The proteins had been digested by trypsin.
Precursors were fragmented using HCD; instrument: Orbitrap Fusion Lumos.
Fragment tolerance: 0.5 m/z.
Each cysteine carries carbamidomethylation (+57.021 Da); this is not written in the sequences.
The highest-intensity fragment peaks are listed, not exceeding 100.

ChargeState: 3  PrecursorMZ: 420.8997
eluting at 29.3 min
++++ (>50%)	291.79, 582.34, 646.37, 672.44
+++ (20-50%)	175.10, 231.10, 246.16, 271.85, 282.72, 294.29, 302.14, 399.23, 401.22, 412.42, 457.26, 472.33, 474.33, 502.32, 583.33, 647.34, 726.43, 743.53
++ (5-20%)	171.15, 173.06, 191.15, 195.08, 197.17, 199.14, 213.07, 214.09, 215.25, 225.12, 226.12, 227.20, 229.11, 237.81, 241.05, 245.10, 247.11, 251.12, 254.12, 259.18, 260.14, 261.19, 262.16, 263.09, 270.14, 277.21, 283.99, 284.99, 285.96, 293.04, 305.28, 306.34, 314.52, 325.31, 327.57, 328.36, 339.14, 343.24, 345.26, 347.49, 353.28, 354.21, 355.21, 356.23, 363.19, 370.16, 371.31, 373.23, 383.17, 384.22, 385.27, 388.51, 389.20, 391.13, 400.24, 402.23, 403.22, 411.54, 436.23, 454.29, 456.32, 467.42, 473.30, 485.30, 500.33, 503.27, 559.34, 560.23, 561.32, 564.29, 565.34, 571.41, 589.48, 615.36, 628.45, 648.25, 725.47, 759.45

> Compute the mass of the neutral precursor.
The neutral mass is 1259.677 Da, from (m/z − 1.00728) × 3.

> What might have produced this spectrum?
MKELIGDEVVK (confidence 99%)

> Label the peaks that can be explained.
b3++ 195.08
y2+ 246.16
b2+ 260.14
y3+ 345.26
b3+ 389.20
y4-H2O+ 456.32
y4-NH3+ 457.26
y4+ 474.33
b4-NH3+ 485.30
b4+ 502.32
b4+ isotope 503.27
y10++ 565.34
b5+ 615.36
y6+ 646.37
y6+ isotope 647.34
b6+ 672.44
y7+ 759.45